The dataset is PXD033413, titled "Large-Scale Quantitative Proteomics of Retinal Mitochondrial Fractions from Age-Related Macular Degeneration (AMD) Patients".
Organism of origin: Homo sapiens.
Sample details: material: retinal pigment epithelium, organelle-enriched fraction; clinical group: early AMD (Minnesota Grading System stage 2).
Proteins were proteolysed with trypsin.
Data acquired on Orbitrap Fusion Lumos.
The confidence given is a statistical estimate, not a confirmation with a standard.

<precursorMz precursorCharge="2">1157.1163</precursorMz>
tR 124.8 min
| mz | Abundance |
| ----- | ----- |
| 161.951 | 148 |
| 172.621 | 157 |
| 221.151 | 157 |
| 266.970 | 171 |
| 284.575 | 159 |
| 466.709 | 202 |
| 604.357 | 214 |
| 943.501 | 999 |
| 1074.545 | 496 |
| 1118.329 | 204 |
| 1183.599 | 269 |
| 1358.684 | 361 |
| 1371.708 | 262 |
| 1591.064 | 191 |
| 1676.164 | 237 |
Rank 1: LSVLTVQDVGQVMPGANVC(cam)VVK
Estimated confidence: 60%
Next best: nothing close
Peak labels: 604.357 y5 | 943.501 y9 | 1074.545 y10 | 1358.684 y13